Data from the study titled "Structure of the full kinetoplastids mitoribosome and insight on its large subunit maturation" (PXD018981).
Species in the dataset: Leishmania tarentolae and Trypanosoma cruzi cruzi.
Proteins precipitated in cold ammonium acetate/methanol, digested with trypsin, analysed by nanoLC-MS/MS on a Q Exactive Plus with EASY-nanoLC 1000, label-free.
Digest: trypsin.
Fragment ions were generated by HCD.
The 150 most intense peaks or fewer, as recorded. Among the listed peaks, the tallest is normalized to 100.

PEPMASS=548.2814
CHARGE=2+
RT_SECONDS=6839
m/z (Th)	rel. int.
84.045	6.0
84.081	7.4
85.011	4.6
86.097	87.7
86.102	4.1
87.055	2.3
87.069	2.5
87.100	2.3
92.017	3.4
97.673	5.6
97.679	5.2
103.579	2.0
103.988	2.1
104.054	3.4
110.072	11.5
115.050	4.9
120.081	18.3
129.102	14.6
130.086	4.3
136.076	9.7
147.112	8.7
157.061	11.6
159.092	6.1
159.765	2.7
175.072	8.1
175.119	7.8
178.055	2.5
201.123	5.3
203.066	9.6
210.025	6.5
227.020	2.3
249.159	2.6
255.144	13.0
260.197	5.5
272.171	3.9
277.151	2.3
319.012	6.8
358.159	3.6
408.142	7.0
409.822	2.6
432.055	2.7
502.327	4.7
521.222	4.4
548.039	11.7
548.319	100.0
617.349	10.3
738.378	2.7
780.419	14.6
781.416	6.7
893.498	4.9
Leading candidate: SDIYDELLK
P(correct): 99%
Close rivals: nothing close
Mods: none | Molecular formula: C49H78N10O18 | Calculated monoisotopic mass: 1094.5496 Da | Share of listed intensity explained: 45% | Taxon: Leishmania tarentolae | Order not fixed by the main ion series: S1-D2, E6-L7
Annotation:
147.112 → y1
260.197 → y2
502.327 → y4
617.349 → y5
780.419 → y6
893.498 → y7
203.066 → b2
129.102 → y1-H2O
130.086 → y1-NH3
175.072 → a2
358.159 → int. DEL
408.142 → int. YDE
521.222 → int. IYDE
84.045 → E-H2O immonium
84.081 → K-NH3 immonium
86.097 → L/I immonium
136.076 → Y immonium
781.416 → y6 isotope